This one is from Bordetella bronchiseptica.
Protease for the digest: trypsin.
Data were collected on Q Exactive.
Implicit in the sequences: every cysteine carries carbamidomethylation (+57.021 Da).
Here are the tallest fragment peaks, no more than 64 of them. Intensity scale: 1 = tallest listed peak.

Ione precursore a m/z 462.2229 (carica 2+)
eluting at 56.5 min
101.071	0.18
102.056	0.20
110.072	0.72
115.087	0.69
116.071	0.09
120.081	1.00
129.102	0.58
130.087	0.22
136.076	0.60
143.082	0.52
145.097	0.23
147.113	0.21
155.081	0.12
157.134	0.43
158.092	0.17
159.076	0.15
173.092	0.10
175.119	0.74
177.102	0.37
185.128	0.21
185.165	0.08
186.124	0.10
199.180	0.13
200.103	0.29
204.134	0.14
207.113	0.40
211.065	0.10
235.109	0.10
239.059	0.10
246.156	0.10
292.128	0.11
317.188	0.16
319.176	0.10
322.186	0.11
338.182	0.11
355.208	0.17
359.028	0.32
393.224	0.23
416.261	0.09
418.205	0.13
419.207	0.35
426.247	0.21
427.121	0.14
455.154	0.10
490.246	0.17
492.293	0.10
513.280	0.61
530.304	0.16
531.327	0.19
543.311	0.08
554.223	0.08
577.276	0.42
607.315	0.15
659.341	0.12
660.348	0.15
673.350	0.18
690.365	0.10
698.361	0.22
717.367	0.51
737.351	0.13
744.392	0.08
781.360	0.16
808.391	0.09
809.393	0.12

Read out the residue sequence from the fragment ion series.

Precursor neutral mass is 922.431 Da (m/z 462.2229, charge state 2+).

y series from the C-terminal end, starting value H2O + H+ (19.018):
y1 175.119: +156.101 = R
y3 419.207: +244.088 = a gap that fits D + E, or M(+15.99) + P (order open)
y4 490.246: +71.039 = A
y5 577.276: +87.030 = S
y7 781.360: +204.084 = a gap that fits F + G (order open)
The gap from the last y ion to the whole peptide (MH+) is 142.08, which corresponds to a mass that would fit A + A

Take a proton (1.007) as the start and read the b series from the N-terminus:
b2 143.082: +142.075 = a mass that would fit A + A
b3 200.103: +57.021 = G

From b 200.103, y 577.276 and the neutral mass: 147.07 = F

Combined: <gap 142.075>GFSA<gap 244.088>R. These steps give only the mass of each gap.

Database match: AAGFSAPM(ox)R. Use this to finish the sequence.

The gap of 142.075 is AA, calculated 142.074.
The gap of 244.088 is PM(ox), calculated 244.088.
Whole peptide: calculated 922.433 Da, measured 922.431.

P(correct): 99%
Interpreted peaks: 120.081 imm F; 175.119 y(1); 115.087 a(2); 513.280 y(5)-CH4SO; 143.082 b(2); 717.367 y(7)-CH4SO; 577.276 y(5); 419.207 y(3); 200.103 b(3); 426.247 y(4)-CH4SO; 355.208 y(3)-CH4SO; 490.246 y(4); 158.092 y(1)-NH3; 781.360 y(7); 660.348 y(6)-CH4SO; 292.128 internal-GFS